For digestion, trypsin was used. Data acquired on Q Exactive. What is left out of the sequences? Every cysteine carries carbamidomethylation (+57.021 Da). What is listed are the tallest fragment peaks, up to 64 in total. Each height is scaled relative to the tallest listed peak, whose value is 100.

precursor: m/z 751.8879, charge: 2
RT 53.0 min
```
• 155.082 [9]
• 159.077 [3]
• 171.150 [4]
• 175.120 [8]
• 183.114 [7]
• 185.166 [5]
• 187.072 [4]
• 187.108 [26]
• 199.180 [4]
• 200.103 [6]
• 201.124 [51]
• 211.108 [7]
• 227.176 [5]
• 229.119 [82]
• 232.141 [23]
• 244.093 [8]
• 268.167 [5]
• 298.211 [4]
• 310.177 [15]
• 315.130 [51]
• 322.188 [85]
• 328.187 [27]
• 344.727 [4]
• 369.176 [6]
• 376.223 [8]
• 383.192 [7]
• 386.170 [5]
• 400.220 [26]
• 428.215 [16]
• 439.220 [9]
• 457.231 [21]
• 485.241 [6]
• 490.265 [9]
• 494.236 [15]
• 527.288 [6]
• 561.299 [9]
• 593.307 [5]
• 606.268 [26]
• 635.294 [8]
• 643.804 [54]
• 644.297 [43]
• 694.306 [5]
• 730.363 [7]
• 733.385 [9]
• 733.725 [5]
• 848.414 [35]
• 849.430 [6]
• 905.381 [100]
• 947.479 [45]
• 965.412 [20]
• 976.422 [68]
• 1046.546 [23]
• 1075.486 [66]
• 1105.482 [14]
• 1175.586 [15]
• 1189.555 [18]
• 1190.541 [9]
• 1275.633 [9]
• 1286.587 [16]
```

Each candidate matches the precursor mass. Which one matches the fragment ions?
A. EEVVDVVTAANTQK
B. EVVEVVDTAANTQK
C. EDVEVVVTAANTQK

Best fit: B

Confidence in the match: 99%
Peak labels: 376.223 (y(3)), 490.265 (y(4)), 561.299 (y(5)), 733.385 (y(7)), 848.414 (y(8)), 947.479 (y(9)), 1046.546 (y(10)), 1175.586 (y(11)), 229.119 (b(2)), 328.187 (b(3)), 457.231 (b(4)), 211.108 (b(2)-H2O), 310.177 (b(3)-H2O), 439.220 (b(4)-H2O), 201.124 (a(2))
Likely interfering peptide: AGADIVAPSDMQDGR, 2+, precursor 751.85. Ions: 175.120 (y(1)), 200.103 (b(3)), 232.141 (y(2)), 315.130 (b(4)), 428.215 (b(5)), 606.268 (y(5)), 905.381 (y(8)), 976.422 (y(9)), 1075.486 (y(10))